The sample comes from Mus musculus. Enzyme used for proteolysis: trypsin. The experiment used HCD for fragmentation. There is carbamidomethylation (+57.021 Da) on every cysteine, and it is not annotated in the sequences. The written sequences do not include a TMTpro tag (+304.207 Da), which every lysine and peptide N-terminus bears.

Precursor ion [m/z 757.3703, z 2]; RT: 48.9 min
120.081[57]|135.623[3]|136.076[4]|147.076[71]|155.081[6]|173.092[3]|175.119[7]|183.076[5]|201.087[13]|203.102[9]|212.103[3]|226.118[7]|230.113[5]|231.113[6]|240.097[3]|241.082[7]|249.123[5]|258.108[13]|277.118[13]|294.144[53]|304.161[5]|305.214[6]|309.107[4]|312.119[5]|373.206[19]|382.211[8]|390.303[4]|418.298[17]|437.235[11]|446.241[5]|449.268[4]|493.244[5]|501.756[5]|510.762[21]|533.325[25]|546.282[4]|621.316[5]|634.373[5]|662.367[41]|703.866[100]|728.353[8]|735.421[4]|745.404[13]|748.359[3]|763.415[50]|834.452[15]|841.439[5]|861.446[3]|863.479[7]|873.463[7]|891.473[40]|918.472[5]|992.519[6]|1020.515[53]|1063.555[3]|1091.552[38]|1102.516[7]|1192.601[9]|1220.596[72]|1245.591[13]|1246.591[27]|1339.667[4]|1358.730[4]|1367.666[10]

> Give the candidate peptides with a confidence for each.
LDETQEAEFQ
Estimated confidence: 99%

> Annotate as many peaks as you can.
147.08 = y(1), 294.14 = y(2), 418.30 = b(1), 533.33 = b(2), 662.37 = b(3), 763.42 = b(4), 891.47 = b(5), 1020.52 = b(6), 1091.55 = b(7), 1220.60 = b(8), 1367.67 = b(9), 277.12 = y(2)-NH3, 745.40 = b(4)-H2O, 873.46 = b(5)-H2O, 390.30 = a(1), 634.37 = a(3), 735.42 = a(4), 863.48 = a(5), 992.52 = a(6), 1063.56 = a(7), 1192.60 = a(8), 1339.67 = a(9), 748.36 = precursor-H2O²⁺, 173.09 = internal EA-CO, 183.08 = internal EA-H2O, 201.09 = internal EA, 212.10 = internal TQ-H2O, 230.11 = internal TQ, 240.10 = internal QE-H2O, 258.11 = internal QE, 120.08 = F immonium, 305.21 = tag ion

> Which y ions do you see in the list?
y1 and y2.

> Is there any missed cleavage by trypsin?
None.

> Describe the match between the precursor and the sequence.
With a calculated m/z of 757.3707, the error comes to -0.5 ppm.